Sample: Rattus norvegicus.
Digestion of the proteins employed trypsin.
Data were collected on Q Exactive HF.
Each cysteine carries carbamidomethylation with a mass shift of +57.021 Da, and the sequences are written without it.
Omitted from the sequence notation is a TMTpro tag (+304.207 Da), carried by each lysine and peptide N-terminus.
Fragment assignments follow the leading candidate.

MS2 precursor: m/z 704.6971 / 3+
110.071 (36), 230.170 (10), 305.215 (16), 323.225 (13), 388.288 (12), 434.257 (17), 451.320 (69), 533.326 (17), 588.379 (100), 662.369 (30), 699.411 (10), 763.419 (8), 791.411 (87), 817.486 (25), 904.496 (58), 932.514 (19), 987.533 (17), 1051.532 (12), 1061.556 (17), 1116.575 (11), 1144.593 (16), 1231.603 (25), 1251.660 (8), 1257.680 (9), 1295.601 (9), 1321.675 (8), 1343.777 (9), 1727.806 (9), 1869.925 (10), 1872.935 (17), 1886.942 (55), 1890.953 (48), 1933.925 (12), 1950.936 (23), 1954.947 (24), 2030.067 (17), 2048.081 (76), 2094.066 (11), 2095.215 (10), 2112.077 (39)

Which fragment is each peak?
y1 +K at 451.320 | y2 +H at 588.379 | y4 +TQ at 817.486 | y5 +D at 932.514 | y6 +E at 1061.556 | y8 +LM(+15.99) at 1321.675 | b1 +E at 434.257 | b2 +V at 533.326 | b3 +E at 662.369 | b4 +E at 791.411 | b5 +L at 904.496 | b6 +M(+15.99) at 1051.532 | b8 +ED at 1295.601 | y3-NH3 at 699.411 | y7-CH4SO at 1144.593 | y8-CH4SO at 1257.680 | b6-CH4SO at 987.533 | b7-CH4SO at 1116.575 | b8-CH4SO at 1231.603 | a4 at 763.419 | prec at 2112.077 | imm(H) at 110.071 | whole tag at 305.215

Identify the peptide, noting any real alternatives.
EVEELM(+15.99)EDTQHK - 99%

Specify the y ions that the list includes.
y1, y2, y4, y5, y6 and y8.